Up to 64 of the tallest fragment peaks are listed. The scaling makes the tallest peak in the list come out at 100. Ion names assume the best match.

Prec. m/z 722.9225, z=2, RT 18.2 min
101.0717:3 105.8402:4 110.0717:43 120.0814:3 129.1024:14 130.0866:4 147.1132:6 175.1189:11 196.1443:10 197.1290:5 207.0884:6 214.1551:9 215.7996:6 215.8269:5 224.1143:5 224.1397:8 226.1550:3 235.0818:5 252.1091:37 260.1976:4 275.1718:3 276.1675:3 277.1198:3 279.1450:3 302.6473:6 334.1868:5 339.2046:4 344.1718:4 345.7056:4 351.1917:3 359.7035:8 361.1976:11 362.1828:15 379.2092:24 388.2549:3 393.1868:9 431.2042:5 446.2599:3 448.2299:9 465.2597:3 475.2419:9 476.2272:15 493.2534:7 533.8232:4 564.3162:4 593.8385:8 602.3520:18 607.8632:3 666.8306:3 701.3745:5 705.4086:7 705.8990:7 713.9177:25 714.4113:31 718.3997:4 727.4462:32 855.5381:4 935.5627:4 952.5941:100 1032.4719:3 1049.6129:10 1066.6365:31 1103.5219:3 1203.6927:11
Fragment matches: y1 +R 175.1189; y2 +T 276.1675; y6 727.4462; y7 +K 855.5381; y8 +P 952.5941; y9 +N 1066.6365; y9++ 533.8232; y10 +H 1203.6927; y10++ 602.3520; b3 +QIH 379.2092; b4 +N 493.2534; b6 +PK 718.3997; b6++ 359.7035; y8-NH3 935.5627; y9-NH3 1049.6129; y10-NH3++ 593.8385; b2-H2O 224.1397; b3-H2O 361.1976; b3-NH3 362.1828; b4-H2O 475.2419; b4-NH3 476.2272; b6-NH3 701.3745; b6-NH3++ 351.1917; a1 101.0717; a2 214.1551; a4 465.2597; parent-H2O++ 713.9177; parent-NH3++ 714.4113; HN-CO internal 224.1143; PK internal 226.1550; HN internal 252.1091; PLQ internal 339.2046; imm. H 110.0717
Candidates, best first:
1. QIHNPKPLQITR - 99%
Modified residues: none
Formula: C64H109N21O17
Monoisotopic mass: 1443.8310 Da
Error: -0.4 ppm
Intensity explained: 76%
Bond coverage: 7 of 11
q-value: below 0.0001
From protein: Sh3 containing grb2 protein 3 (EmuJ_000903800, A0A068YDL5)
Taxon: Echinococcus multilocularis
Order taken from the database: Q1-I2, P7-I10

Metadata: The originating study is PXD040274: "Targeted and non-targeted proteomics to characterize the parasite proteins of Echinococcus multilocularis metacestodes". Source organism: Echinococcus multilocularis. Conditions of this sample: material: metacestode vesicle tissue; method: nanoLC C18, Q Exactive, data-dependent label-free. The sample was digested using trypsin. The experiment used HCD for fragmentation.